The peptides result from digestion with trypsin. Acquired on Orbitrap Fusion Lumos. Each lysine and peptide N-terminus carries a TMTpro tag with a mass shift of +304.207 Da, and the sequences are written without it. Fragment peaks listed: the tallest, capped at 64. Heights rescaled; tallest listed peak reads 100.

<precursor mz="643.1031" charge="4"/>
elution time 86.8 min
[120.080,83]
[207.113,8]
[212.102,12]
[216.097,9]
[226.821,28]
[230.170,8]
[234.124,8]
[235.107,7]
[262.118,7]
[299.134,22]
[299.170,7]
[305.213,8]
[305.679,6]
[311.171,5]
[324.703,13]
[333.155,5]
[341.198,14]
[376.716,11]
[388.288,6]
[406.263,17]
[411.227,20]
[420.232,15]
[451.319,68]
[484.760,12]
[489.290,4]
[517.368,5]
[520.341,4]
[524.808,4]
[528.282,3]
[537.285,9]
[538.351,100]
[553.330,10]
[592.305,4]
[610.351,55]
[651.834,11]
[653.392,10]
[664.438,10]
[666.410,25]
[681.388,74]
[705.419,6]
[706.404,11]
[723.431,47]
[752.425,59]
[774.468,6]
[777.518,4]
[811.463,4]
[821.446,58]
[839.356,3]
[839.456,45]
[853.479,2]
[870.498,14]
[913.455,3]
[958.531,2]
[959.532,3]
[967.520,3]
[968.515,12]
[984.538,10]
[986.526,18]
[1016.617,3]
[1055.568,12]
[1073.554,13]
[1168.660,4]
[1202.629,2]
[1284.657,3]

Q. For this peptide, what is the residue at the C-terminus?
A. It is lysine (K).

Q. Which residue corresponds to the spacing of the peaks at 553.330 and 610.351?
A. The interval measures 57.021 and matches glycine (G), residue mass 57.021.

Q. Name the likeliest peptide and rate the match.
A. TFGAASFSQTVLANFGQSK
Estimated confidence: 99%

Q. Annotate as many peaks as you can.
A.
451.319: y1
538.351: y2
666.410: y3
723.431: y4
870.498: y5
984.538: y6
1168.660: y8
406.263: b1
553.330: b2
610.351: b3
681.388: b4
752.425: b5
839.456: b6
986.526: b7
1073.554: b8
520.341: y2-H2O
324.703: y3-H2O++
705.419: y4-H2O
706.404: y4-NH3
853.479: y5-NH3
967.520: y6-NH3
821.446: b6-H2O
968.515: b7-H2O
1284.657: b10-H2O
653.392: a4
811.463: a6
958.531: a7
207.113: int(SF-CO)
216.097: int(SQ)
234.124: int(NF-CO)
235.107: int(SF)
262.118: int(NF)
299.170: int(LAN)
333.155: int(ANF)
120.080: immonium F
305.213: intact tag

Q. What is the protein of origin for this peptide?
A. Uncharacterized protein (Bd3000, Q6MIZ4), residues 198 to 216.

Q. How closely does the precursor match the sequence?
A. The theoretical m/z is 643.1031, which gives an error of 0.0 ppm.